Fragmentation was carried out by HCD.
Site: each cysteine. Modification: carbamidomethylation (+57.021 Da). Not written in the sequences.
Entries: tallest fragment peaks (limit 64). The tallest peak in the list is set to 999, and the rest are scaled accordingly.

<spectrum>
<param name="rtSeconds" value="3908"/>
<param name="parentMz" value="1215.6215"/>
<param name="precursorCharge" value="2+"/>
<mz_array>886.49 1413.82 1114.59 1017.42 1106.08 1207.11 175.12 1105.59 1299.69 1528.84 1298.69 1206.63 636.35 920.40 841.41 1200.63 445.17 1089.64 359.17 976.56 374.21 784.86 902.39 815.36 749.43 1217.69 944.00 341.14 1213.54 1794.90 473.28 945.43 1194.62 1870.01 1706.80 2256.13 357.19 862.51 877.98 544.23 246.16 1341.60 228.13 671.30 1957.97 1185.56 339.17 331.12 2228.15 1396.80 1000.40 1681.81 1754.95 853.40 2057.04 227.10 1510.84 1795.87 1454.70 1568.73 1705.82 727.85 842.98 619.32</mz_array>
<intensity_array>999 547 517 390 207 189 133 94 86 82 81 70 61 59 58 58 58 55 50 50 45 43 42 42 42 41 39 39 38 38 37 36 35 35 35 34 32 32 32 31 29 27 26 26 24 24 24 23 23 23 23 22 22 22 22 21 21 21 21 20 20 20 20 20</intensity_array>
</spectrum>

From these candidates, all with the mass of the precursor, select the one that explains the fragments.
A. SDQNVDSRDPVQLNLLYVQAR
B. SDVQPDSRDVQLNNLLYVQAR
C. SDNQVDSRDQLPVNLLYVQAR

It is A, SDQNVDSRDPVQLNLLYVQAR.

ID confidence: 0.99
Assignments:
y(15)^2: 886.49
y(12): 1413.82
y(19)^2: 1114.59
b(9): 1017.42
y(19)-17^2: 1106.08
precursor-17^2: 1207.11
y(1): 175.12
y(19)-18^2: 1105.59
y(13): 1528.84
precursor-18^2: 1206.63
y(5): 636.35
b(15)^2: 841.41
b(4): 445.17
y(9): 1089.64
internal DSR: 359.17
y(8): 976.56
y(3): 374.21
b(14)^2: 784.86
b(8): 902.39
y(6): 749.43
y(10): 1217.69
y(16)^2: 944.00
b(11): 1213.54
b(16): 1794.90
y(4): 473.28
b(20): 2256.13
y(3)-17: 357.19
y(7): 862.51
y(15)-17^2: 877.98
b(5): 544.23
y(2): 246.16
b(12): 1341.60
internal VQ: 228.13
b(12)^2: 671.30
b(17): 1957.97
b(3): 331.12
y(12)-17: 1396.80
b(9)-17: 1000.40
b(15): 1681.81
y(15)-17: 1754.95
b(18): 2057.04
y(13)-18: 1510.84
b(13): 1454.70
b(14): 1568.73
b(13)^2: 727.85
y(14)^2: 842.98
y(5)-17: 619.32